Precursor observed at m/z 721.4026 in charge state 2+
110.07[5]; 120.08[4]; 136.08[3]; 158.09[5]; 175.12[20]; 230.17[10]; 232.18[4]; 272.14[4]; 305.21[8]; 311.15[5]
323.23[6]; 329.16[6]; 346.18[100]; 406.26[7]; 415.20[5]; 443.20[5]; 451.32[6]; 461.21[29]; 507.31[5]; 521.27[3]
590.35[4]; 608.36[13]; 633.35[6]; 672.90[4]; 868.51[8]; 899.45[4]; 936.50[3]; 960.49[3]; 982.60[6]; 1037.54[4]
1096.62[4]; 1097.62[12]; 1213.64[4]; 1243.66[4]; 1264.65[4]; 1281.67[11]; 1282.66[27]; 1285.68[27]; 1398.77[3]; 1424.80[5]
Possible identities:
  [TMTpro]-TTTIFLN[Deamidated]GNR | 99%
Chemical formula: C57[13C]7H105N15[15N]2O20
Precursor error: +0.6 ppm
Backbone bonds with an ion: 7 of 9
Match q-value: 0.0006
Observed mass: 1440.791 Da
Order taken from the database: I4-F5, G8-N9
Labelled peaks:
110.07[5] = none; 120.08[4] = F immonium; 136.08[3] = none; 158.09[5] = y1-NH3; 175.12[20] = y1; 230.17[10] = none; 232.18[4] = none; 272.14[4] = y2-NH3; 305.21[8] = cleaved tag; 311.15[5] = none
323.23[6] = none; 329.16[6] = y3-NH3; 346.18[100] = y3; 406.26[7] = b1; 415.20[5] = none; 443.20[5] = y4-H2O; 451.32[6] = none; 461.21[29] = y4; 507.31[5] = b2; 521.27[3] = none
590.35[4] = b3-H2O; 608.36[13] = b3; 633.35[6] = none; 672.90[4] = none; 868.51[8] = b5; 899.45[4] = none; 936.50[3] = none; 960.49[3] = none; 982.60[6] = none; 1037.54[4] = none
1096.62[4] = b7; 1097.62[12] = none; 1213.64[4] = none; 1243.66[4] = none; 1264.65[4] = none; 1281.67[11] = none; 1282.66[27] = none; 1285.68[27] = none; 1398.77[3] = none; 1424.80[5] = none

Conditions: The sample under study is from Mus musculus. Recorded for this sample: strain: C57BL/6J; genotype: wild type; mixed in run: ages 6, 15, 24 and 30 months. Digest: trypsin. MS/MS acquired on Orbitrap Fusion Lumos.